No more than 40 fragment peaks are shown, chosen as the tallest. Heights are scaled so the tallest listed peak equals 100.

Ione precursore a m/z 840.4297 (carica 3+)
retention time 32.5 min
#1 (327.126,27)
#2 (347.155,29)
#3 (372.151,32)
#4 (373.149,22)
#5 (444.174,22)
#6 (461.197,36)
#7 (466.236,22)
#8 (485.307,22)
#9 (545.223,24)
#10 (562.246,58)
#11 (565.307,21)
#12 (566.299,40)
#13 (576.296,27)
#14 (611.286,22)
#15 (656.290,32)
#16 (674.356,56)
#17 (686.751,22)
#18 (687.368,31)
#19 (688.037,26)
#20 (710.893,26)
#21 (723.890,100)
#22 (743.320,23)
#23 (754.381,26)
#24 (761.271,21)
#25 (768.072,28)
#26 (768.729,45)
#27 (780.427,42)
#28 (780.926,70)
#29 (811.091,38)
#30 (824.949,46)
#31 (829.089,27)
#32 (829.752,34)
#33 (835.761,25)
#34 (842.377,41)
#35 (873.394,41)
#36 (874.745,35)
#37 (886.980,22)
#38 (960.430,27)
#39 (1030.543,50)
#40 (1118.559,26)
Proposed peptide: IATPANWKPGDPVVISPDVTNEQA (highly likely)
Modified residues: none; Calculated mass: 2518.2704 Da; Intensity explained: 46%; Bonds covered: 9 of 23; Neutral mass: 2518.267 Da
What each peak is: 347.155: y3+, 372.151: internal NEQ, 444.174: y4-NH3+, 461.197: y4+, 545.223: y5-NH3+, 562.246: y5+, 576.296: b11++, 656.290: internal PDVTNE, 674.356: b13++, 723.890: b14++, 754.381: b7+, 780.427: b15++, 780.926: b15++ iso1, 873.394: y8+, 960.430: y9+

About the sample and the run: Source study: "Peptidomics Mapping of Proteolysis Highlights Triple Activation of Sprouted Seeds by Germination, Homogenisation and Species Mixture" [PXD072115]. Acquired on timsTOF Pro.